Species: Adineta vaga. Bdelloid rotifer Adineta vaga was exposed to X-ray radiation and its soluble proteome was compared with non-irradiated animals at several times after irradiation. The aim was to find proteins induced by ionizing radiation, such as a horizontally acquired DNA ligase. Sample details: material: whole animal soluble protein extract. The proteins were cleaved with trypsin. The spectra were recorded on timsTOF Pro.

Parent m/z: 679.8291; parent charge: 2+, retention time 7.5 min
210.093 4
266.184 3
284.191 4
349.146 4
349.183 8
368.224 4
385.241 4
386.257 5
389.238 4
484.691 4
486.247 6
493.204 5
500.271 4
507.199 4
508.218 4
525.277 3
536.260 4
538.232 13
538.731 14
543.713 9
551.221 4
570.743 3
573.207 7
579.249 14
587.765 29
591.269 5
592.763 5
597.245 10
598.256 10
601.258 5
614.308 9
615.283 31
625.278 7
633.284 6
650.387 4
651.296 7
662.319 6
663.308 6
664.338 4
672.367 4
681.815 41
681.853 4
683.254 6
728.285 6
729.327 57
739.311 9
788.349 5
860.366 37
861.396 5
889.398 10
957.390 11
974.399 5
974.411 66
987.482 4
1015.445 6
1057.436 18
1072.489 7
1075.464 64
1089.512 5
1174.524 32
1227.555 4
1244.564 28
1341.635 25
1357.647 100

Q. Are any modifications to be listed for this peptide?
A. None to report.

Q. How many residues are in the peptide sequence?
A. It contains 12 residues.

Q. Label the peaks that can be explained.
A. {"b3-H2O": 266.184, "b3": 284.191, "y3": 349.183, "b4": 385.241, "y4": 486.247, "y9 2+": 538.232, "y9 2+ iso1": 538.731, "y10-NH3 2+": 579.249, "y10 2+": 587.765, "b11 2+": 592.763, "y5-NH3": 598.256, "y5": 615.283, "y6": 729.327, "y7": 860.366, "y8-NH3": 957.390, "y8": 974.411, "y9-H2O": 1057.436, "y9": 1075.464, "y10": 1174.524, "y11-H2O": 1227.555}

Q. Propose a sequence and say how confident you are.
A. IAVTNMNEHSSR
Confidence in the match: 0.99